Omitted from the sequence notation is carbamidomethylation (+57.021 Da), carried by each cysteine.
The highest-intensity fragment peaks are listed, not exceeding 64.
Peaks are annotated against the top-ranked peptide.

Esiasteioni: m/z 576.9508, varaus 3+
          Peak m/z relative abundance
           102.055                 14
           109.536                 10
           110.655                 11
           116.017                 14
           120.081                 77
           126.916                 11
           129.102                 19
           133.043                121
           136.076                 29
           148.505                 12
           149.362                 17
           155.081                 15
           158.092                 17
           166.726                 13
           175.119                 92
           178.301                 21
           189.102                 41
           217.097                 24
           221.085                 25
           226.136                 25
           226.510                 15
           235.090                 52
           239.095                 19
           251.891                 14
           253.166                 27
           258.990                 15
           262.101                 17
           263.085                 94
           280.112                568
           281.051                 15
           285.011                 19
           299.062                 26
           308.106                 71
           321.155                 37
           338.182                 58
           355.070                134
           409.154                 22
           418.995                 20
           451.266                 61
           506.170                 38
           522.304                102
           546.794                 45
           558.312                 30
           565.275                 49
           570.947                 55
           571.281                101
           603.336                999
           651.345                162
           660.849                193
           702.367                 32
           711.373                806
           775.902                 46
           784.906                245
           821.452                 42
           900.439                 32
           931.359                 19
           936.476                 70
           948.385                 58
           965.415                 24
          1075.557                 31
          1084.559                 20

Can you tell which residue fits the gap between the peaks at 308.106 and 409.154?
Peak-to-peak difference 101.048; matches threonine (T), residue mass 101.048.

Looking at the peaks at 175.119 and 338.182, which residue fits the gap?
Measured gap 163.063 versus residue mass 163.063: a match to tyrosine (Y).

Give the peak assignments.
- y1 +R, 175.119
- y2 +Y, 338.182
- y3 +L, 451.266
- y3^2, 226.136
- y4 +A, 522.304
- y5 +E, 651.345
- y7 +GI, 821.452
- y8 +D, 936.476
- y9^2 +R, 546.794
- y10^2 +I, 603.336
- y11^2 +D, 660.849
- y12^2 +T, 711.373
- y13^2 +F, 784.906
- b2 +CF, 308.106
- b3 +T, 409.154
- b8, 965.415
- y1-NH3, 158.092
- y2-NH3, 321.155
- y9-NH3, 1075.557
- y12-H2O^2, 702.367
- y13-H2O^2, 775.902
- b4-H2O, 506.170
- b8-NH3, 948.385
- a1, 133.043
- a2, 280.112
- prec-H2O^3, 570.947
- prec-NH3^3, 571.281
- imm(E), 102.055
- imm(F), 120.081
- imm(Y), 136.076

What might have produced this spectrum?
{"CFTDIRDGIEALYR": "firm"}